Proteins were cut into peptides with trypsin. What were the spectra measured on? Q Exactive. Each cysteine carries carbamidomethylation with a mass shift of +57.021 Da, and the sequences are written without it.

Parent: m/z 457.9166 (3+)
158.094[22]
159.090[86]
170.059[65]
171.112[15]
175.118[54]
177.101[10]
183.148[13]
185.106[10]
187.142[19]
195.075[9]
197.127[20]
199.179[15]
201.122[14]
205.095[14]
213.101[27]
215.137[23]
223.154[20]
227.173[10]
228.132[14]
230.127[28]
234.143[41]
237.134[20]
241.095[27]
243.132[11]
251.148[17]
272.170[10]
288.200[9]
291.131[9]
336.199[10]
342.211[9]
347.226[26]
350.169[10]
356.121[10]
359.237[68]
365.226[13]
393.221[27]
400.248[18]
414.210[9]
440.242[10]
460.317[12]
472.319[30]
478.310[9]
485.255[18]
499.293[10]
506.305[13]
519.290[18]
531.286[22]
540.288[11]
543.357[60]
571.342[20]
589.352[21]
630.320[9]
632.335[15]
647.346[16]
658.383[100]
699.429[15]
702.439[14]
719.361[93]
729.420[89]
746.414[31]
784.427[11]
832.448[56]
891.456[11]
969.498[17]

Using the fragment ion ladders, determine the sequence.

In neutral form, the 3+ precursor at m/z 457.9166 has a mass of 1370.728 Da.

y series, read from the C-terminus, beginning at water plus a proton (19.018):
y1 175.118: +156.100 = R
y2 288.200: +113.082 = L/I
y3 359.237: +71.037 = A
y5 531.286: +172.049 = a gap that could be D + G
y6 632.335: +101.049 = T
y7 719.361: +87.026 = S
y8 832.448: +113.087 = L/I
y9 969.498: +137.050 = H
How far from the last y ion to MH+? 402.24 = a stretch that the mass alone does not identify

In the b series, reading runs from the N-terminus and begins at a proton (1.007):
b2 205.095: +204.088 = a gap that could be F + G
b? 540.288: +335.193 = a stretch that the mass alone does not identify

From b 205.095, y 969.498 and the neutral mass: 198.15 = a gap consistent with V + V

The steps fix {204.088}{198.15}HLST{172.049}ALR, where a mass stands for residues that they leave open. Leu and Ile weigh the same, so both are written L.

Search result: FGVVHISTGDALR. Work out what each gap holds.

The gap of 204.088 is FG, calculated 204.090.
The gap of 198.15 is VV, calculated 198.137.
The gap of 172.049 is GD, calculated 172.048.
Peptide mass: 1370.731 Da (calculated).

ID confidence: firm, 99%
Ions assigned: 175.118 [y(1)]; 177.101 [a(2)]; 205.095 [b(2)]; 288.200 [y(2)]; 336.199 [int VVH]; 342.211 [y(3)-NH3]; 359.237 [y(3)]; 393.221 [int GVVH]; 485.255 [y(9)++]; 531.286 [y(5)]; 540.288 [b(5)]; 632.335 [y(6)]; 719.361 [y(7)]; 832.448 [y(8)]; 969.498 [y(9)]